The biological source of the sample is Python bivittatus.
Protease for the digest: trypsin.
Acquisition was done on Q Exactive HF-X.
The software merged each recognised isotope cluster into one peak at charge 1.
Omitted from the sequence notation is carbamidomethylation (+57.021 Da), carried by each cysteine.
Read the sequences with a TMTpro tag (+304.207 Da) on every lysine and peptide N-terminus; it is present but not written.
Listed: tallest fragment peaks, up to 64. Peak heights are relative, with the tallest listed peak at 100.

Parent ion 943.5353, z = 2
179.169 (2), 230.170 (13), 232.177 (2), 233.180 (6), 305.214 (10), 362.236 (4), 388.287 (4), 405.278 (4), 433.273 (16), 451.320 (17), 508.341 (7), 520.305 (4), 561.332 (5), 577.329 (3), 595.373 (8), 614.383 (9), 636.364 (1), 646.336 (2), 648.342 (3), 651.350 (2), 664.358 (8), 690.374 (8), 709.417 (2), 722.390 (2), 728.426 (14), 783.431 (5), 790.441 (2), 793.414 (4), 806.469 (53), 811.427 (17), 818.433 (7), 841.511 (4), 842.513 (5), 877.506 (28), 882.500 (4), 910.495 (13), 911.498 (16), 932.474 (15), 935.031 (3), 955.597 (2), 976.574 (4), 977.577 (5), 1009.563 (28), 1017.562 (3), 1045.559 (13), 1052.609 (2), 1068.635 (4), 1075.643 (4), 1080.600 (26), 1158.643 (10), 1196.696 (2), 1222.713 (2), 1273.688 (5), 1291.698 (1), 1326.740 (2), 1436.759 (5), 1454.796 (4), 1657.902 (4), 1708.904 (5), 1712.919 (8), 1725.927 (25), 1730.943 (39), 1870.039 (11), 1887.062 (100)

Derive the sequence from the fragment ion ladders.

The 2+ precursor ion, m/z 943.5353, has neutral mass 1885.056 Da.

y series, read from the C-terminus, beginning at water plus a proton (19.018):
y1 451.320: +432.302 = K(+304.21)
y2 508.341: +57.021 = G
y3 595.373: +87.032 = S
y4 709.417: +114.044 = N
y5 806.469: +97.052 = P
y6 877.506: +71.037 = A
y7 976.574: +99.068 = V
y8 1075.643: +99.069 = V
y9 1222.713: +147.070 = F
Final y -> MH+: 663.35 = an unread stretch

b fragments, read from the N-terminus, starting with one proton (1.007):
b1 362.236: +361.229 = G with the terminal +304.21
b2 433.273: +71.037 = A
b3 520.305: +87.032 = S
b4 577.329: +57.024 = G
b5 664.358: +87.029 = S
b6 811.427: +147.069 = F
b7 910.495: +99.068 = V
b8 1009.563: +99.068 = V
b9 1080.600: +71.037 = A
b11 1291.698: +211.098 = a gap, perhaps N + P
Remainder from the last b ion to MH+ minus water: 576.35 = an unread stretch

Answer: the peptide is GASGSFVVAPNSGK, with calculated mass 1885.055 Da.

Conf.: 99%
Matched peaks: 305.214 -> tag ion; 362.236 -> b1; 405.278 -> a2; 433.273 -> b2; 451.320 -> y1; 508.341 -> y2; 520.305 -> b3; 577.329 -> b4; 595.373 -> y3; 636.364 -> a5; 664.358 -> b5; 709.417 -> y4; 783.431 -> a6; 793.414 -> b6-H2O; 806.469 -> y5; 811.427 -> b6; 877.506 -> y6; 882.500 -> a7; 910.495 -> b7; 976.574 -> y7; 1009.563 -> b8; 1052.609 -> a9; 1075.643 -> y8; 1080.600 -> b9; 1222.713 -> y9; 1273.688 -> b11-H2O; 1291.698 -> b11; 1436.759 -> y12-NH3